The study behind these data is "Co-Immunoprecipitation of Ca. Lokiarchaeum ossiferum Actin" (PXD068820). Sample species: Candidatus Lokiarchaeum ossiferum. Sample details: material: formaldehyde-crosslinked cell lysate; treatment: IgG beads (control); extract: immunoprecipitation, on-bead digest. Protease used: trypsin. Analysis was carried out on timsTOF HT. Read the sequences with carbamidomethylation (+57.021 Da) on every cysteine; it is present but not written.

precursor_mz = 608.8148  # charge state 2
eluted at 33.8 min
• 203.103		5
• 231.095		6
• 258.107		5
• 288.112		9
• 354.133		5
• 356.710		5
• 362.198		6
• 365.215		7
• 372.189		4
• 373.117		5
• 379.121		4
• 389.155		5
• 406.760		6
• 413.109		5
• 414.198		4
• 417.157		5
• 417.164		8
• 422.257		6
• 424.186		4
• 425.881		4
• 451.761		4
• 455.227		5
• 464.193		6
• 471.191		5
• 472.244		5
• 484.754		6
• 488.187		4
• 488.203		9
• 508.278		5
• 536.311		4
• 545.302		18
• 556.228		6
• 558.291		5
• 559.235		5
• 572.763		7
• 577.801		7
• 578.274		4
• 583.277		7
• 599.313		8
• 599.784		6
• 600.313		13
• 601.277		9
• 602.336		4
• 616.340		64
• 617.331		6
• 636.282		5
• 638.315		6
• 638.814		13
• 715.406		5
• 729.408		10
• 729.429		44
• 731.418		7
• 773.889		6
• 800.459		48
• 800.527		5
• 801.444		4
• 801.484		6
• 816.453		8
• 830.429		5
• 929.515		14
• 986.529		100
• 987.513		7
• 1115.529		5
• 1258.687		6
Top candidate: TEGEALAQELR (99%)
Modifications: none
Elemental formula: C50H85N15O20
Calculated monoisotopic mass: 1215.6095 Da
Precursor mass error: +4.5 ppm
Backbone bonds with an ion: 7 of 10
Residues whose order the peaks leave open: Q8-R11
Annotation: 203.103: a2 | 231.095: b2 | 258.107: int(QE) | 356.710: y6-NH3^2 | 365.215: y6^2 | 417.164: b4 | 484.754: y9-H2O^2 | 488.203: b5 | 545.302: y4 | 558.291: y10^2 | 583.277: b6-H2O | 599.313: y5-NH3 | 601.277: b6 | 616.340: y5 | 729.429: y6 | 800.459: y7 | 929.515: y8 | 986.529: y9